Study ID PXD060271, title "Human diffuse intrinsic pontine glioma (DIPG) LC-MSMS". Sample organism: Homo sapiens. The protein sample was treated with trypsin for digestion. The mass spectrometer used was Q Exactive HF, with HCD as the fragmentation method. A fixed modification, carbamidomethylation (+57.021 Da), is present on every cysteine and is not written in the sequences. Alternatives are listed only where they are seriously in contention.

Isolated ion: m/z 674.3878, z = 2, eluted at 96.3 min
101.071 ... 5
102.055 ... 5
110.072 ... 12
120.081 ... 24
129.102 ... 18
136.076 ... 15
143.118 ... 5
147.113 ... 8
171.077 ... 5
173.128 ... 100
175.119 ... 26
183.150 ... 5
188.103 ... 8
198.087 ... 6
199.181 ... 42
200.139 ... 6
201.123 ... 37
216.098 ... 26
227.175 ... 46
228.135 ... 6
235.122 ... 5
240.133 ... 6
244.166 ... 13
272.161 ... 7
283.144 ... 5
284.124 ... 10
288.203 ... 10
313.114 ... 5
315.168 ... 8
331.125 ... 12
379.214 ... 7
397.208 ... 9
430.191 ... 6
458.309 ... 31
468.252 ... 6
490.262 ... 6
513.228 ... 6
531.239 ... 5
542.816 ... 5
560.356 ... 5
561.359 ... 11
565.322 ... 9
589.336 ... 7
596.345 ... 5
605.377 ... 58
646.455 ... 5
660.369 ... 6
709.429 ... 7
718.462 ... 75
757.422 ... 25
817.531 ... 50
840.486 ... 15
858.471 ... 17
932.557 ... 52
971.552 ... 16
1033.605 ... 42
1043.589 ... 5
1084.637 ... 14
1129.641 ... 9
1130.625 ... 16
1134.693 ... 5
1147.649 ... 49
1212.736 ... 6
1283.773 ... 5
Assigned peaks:
y1: 175.119
y2: 288.203
y4: 458.309
y5: 605.377
y6: 718.462
y7: 817.531
y8: 932.557
y9: 1033.605
y10: 1147.649
b2: 201.123
b3: 315.168
b5: 531.239
y10-H2O: 1129.641
y10-NH3: 1130.625
y10-H2O++: 565.322
b5-H2O: 513.228
a2: 173.128
internal-NT-CO: 188.103
internal-NT-H2O: 198.087
internal-LL-CO: 199.181
internal-LN-CO: 200.139
internal-NT: 216.098
internal-LL: 227.175
internal-LN: 228.135
internal-NTD-H2O: 313.114
internal-NTD: 331.125
internal-NTDV: 430.191
imm F: 120.081
First choice: SLNTDVLFGLLR
Confidence in the match: 99%
Also possible: none in contention
PTMs: none | Mass error: +3.9 ppm | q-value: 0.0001 | Protein match: Pre-mRNA-splicing factor ATP-dependent RNA helicase PRP16 (DHX38, Q92620) | Protein's organism: Homo sapiens